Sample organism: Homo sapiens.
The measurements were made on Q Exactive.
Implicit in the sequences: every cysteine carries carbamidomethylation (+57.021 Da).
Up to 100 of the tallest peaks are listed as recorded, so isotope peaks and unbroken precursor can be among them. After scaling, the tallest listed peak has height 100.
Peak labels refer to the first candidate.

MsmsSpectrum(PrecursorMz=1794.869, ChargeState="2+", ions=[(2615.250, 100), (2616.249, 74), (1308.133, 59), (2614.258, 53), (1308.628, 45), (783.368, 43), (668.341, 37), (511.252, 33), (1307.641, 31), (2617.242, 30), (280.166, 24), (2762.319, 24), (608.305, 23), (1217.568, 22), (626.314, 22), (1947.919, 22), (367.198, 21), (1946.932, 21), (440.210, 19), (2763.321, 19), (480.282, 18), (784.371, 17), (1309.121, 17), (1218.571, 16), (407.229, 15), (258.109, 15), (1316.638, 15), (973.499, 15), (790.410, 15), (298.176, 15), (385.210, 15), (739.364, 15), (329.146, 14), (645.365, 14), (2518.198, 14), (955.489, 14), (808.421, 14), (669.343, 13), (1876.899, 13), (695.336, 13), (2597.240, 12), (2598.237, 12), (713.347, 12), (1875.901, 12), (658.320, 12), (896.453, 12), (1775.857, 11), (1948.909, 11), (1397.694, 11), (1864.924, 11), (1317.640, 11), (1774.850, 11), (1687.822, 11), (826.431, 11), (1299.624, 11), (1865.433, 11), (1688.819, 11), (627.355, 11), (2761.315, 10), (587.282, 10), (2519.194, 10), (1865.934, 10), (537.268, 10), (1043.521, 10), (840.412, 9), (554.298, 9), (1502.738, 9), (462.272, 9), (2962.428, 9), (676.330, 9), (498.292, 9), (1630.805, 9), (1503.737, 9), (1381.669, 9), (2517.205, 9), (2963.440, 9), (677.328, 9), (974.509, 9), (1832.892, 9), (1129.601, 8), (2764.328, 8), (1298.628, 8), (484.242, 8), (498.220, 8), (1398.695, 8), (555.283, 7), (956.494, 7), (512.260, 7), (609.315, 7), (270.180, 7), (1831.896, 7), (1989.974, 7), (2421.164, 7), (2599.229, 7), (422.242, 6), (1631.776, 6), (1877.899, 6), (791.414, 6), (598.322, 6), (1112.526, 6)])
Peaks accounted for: none
Match: no confident match
Measured neutral mass: 3587.723 Da